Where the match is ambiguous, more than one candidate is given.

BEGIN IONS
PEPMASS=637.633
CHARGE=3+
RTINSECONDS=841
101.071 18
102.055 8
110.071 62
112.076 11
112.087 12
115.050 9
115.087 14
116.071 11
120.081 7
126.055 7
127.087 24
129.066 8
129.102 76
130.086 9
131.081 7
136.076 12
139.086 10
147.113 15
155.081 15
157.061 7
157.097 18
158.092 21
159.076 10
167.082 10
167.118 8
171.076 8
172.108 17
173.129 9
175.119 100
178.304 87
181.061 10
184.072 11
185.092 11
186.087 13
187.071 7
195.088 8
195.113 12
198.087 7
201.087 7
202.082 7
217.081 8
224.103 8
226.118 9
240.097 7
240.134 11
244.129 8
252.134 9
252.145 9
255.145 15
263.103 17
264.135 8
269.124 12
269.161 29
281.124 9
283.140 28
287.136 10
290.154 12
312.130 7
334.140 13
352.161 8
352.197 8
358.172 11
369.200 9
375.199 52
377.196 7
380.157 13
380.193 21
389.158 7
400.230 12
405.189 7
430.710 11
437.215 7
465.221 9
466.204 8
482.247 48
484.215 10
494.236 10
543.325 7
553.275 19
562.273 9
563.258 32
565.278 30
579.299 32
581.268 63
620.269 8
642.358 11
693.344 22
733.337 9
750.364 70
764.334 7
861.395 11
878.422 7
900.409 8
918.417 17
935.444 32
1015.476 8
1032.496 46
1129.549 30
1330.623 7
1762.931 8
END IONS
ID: GGSPPGQGGSPPGQGGGPP[+15.9949]GHR, 0.90
Source protein: Uncharacterized protein (O3P69_013852, A0AAW0SQ85)
Species: Scylla paramamosain
Residues whose order the peaks leave open: P4-Q7, G8-S10, G20-H21
Peaks accounted for:
ion	m/z
immonium Q	101.071
immonium H	110.071
immonium R-NH3	112.087
b(2)	115.050
internal PG-CO	127.087
internal PG	155.081
internal SP-CO	157.097
y(1)-NH3	158.092
internal SP-H2O	167.082
internal PP-CO	167.118
internal P[+15.9949]G	171.076
y(1)	175.119
b(3)-H2O	184.072
internal SP	185.092
internal GQ	186.087
internal GH	195.088
internal PP	195.113
b(3)	202.082
internal PPG	252.134
internal GGGP	269.124
b(4)-H2O	281.124
internal PGQ	283.140
y(5)++	290.154
y(3)	369.200
internal PPGQ	380.193
internal PP[+15.9949]GH	405.189
internal PPGQG	437.215
y(4)-NH3	465.221
y(4)	482.247
internal PGQGGS	484.215
internal PPGQGG	494.236
a(7)	553.275
y(5)-NH3	562.273
b(7)-H2O	563.258
y(12)++	565.278
y(5)	579.299
b(7)	581.268
y(7)	693.344
y(8)-NH3	733.337
y(8)	750.364
b(10)-H2O	764.334
y(9)	878.422
y(10)-NH3	918.417
y(10)	935.444
y(11)	1032.496
y(12)	1129.549
y(15)	1330.623

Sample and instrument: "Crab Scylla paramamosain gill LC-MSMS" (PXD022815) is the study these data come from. This one is from Scylla paramamosain. The proteins were cleaved with trypsin. Tandem mass spectra were obtained on Orbitrap Fusion Lumos by means of HCD fragmentation.